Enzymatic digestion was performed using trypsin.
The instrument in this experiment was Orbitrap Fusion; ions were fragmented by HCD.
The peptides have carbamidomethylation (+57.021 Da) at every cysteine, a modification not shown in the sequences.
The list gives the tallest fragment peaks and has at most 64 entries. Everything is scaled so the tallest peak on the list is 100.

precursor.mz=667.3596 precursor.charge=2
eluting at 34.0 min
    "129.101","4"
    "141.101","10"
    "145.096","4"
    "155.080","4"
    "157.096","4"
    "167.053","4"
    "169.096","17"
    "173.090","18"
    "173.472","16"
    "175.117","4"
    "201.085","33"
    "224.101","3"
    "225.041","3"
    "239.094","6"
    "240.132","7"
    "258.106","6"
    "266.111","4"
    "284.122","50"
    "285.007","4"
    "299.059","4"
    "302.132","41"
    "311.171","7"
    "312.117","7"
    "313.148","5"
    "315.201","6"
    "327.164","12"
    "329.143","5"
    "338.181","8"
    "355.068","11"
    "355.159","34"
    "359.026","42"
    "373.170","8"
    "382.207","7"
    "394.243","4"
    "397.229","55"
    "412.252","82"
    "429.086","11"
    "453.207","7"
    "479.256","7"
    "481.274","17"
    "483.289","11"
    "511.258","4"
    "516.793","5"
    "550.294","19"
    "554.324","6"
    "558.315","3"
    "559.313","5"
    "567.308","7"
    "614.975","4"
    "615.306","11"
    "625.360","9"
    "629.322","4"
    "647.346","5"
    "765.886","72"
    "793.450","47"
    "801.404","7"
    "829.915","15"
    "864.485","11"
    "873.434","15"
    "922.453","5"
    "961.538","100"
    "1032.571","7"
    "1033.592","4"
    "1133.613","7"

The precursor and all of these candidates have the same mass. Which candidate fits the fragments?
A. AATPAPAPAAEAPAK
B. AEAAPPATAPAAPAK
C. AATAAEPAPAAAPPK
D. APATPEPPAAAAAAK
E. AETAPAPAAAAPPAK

Option E. Compare the matched b and y ions: 1 for A, 5 for B, 4 for C, 2 for D and 17 for E.

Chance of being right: 99%
Peak annotations: {"y_11": 961.538, "y_4": 412.252, "y_9(2+)": 397.229, "b_3-18": 284.122, "y_9": 793.450, "b_3": 302.132, "b_4-18": 355.159, "b_2": 201.085, "a_2": 173.090, "y_11(2+)": 481.274, "internal AP": 169.096, "y_5": 483.289, "y_10": 864.485, "internal AP-28": 141.101, "y_7": 625.360, "b_4": 373.170, "y_13(2+)": 567.308, "internal PAAAA": 382.207, "internal APA": 240.132, "internal APAA": 311.171, "y_12": 1032.571, "internal PAPAAA": 479.256, "y_13": 1133.613, "y_3": 315.201, "y_6": 554.324, "y_12(2+)": 516.793, "b_11": 922.453, "y_1-18": 129.101, "y_4-18": 394.243, "y_13-18(2+)": 558.315}